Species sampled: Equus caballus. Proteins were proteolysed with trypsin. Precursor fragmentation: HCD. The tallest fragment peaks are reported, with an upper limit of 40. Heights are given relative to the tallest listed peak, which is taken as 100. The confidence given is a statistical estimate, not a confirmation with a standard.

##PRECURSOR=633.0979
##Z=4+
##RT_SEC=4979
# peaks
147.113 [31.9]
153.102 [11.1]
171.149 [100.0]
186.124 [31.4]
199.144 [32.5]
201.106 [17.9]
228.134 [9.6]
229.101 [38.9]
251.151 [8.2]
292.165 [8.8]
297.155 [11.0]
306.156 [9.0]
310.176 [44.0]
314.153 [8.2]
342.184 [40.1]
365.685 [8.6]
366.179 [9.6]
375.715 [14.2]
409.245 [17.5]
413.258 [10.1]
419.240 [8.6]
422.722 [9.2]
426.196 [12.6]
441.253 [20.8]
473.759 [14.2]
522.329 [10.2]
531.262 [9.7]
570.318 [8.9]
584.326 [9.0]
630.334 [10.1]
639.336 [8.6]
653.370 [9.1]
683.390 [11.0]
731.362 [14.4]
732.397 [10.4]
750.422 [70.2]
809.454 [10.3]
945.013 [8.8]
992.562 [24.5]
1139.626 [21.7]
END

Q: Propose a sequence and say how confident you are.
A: {"VVQGKEPAHLMSLFGGKPMIVYK": "99%"}

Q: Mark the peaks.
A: a2 = 171.149; y6 = 750.422; y2 = 310.176; int PMI = 342.184; int PM = 229.101; b2 = 199.144; y1 = 147.113; int GK = 186.124; y9 = 992.562; y10 = 1139.626; int PMIV = 441.253; int PM-CO = 201.106; y3 = 409.245; b9(2+) = 473.759; y6(2+) = 375.715; b8 = 809.454; y4 = 522.329; int VQ = 228.134; y5 = 653.370; int PAH = 306.156; y10(2+) = 570.318; y17(2+) = 945.013; y2-H2O = 292.165; b12(2+) = 639.336; int PAHL = 419.240; int HL = 251.151

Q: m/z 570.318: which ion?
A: Peak m/z 570.318 -> y10(2+): the last 10 residues (FGGKPMIVYK), charge 2+.

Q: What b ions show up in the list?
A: b2, b8, b9 and b12.

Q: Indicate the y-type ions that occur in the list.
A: y1, y2, y3, y4, y5, y6, y9, y10 and y17.